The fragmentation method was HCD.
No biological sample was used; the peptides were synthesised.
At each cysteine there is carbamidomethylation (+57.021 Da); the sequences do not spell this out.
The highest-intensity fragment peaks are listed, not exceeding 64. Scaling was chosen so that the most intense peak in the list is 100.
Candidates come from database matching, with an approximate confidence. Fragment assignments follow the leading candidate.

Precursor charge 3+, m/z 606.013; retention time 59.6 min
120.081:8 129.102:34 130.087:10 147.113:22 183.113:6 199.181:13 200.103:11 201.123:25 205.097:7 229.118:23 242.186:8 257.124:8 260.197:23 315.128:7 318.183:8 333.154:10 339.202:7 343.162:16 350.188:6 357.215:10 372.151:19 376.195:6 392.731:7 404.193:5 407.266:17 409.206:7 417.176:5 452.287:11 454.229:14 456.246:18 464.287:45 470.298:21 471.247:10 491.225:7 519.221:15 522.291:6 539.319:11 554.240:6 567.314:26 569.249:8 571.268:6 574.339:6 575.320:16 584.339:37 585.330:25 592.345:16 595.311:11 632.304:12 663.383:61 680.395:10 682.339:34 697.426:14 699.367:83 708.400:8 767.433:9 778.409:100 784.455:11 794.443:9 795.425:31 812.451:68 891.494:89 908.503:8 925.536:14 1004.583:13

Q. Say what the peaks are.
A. imm F at 120.081, y1-H2O at 129.102, y1-NH3 at 130.087, y1 at 147.113, int(AQ) at 200.103, a2 at 201.123, int(GF) at 205.097, b2 at 229.118, y2-H2O at 242.186, int(AQG) at 257.124, y2 at 260.197, int(DAQ) at 315.128, int(GFL) at 318.183, int(QGF) at 333.154, b3-H2O at 339.202, int(LDN) at 343.162, b6++ at 350.188, b3 at 357.215, int(DAQG) at 372.151, int(AQGF) at 404.193, y3 at 407.266, b4-H2O at 452.287, int(LDNL) at 456.246, y4 at 464.287, b4 at 470.298, b5-H2O at 567.314, y5-NH3 at 575.320, b5 at 585.330, y5 at 592.345, y6 at 663.383, b6-NH3 at 682.339, b6 at 699.367, y7 at 778.409, a7 at 784.455, b7-H2O at 794.443, b7-NH3 at 795.425, b7 at 812.451, y8 at 891.494, b8-NH3 at 908.503, b8 at 925.536, y9 at 1004.583

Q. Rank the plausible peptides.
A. DLKLDNLLLDAQGFLK - 99%

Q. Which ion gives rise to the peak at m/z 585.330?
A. m/z 585.330 is assigned as b5, that is, the first 5 residues (DLKLD), charge 1+.

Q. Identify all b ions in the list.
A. b2, b3, b4, b5, b6, b7 and b8.

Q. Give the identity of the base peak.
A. m/z 778.409 is labelled y7, which refers to the last 7 residues (DAQGFLK), charge 1+.

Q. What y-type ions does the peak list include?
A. y1, y2, y3, y4, y5, y6, y7, y8 and y9.